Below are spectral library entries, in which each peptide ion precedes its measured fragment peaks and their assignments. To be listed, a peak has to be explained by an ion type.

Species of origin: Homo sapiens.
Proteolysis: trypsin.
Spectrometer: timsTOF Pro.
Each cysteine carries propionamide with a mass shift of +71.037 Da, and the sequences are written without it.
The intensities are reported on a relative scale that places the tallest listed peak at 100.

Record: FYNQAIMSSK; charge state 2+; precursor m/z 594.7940
243.110 / 9 [int NQ]
283.145 / 27 [a2]
311.141 / 17 [b2]
314.145 / 21 [int NQA]
321.180 / 31 [y3]
452.218 / 49 [y4]
565.299 / 55 [y5]
607.249 / 7 [b5-NH3]
624.284 / 10 [b5]
636.339 / 66 [y6]
746.387 / 8 [y7-H2O]
747.373 / 20 [y7-NH3]
764.395 / 42 [y7]
861.411 / 18 [y8-NH3]
878.440 / 100 [y8]
1024.467 / 6 [b9-H2O]
1041.495 / 22 [y9]
Reliability: confident

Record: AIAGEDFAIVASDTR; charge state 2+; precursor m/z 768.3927
276.168 / 26 [y2]
373.134 / 21 [int AGED]
539.240 / 14 [b6-H2O]
549.265 / 82 [y5]
557.255 / 21 [b6]
648.333 / 100 [y6]
676.331 / 16 [y13++]
704.324 / 35 [b7]
757.355 / 21 [b8-H2O]
761.415 / 86 [y7]
775.355 / 27 [b8]
832.457 / 85 [y8]
979.517 / 40 [y9]
1094.544 / 41 [y10]
1223.595 / 15 [y11]
1280.598 / 30 [y12]
1351.645 / 19 [y13]
Reliability: confident

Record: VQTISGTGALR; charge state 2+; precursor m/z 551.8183
228.136 / 8 [b2]
311.172 / 7 [b3-H2O]
312.161 / 3 [b3-NH3]
329.184 / 10 [b3]
416.264 / 6 [y4]
429.746 / 3 [y9-NH3++]
493.276 / 14 [y10-H2O++]
517.312 / 5 [y5]
574.333 / 32 [y6]
643.359 / 5 [y7-H2O]
644.342 / 5 [y7-NH3]
661.363 / 96 [y7]
774.448 / 43 [y8]
857.487 / 8 [y9-H2O]
858.470 / 4 [y9-NH3]
875.494 / 100 [y9]
986.527 / 6 [y10-NH3]
1003.548 / 5 [y10]
Reliability: confident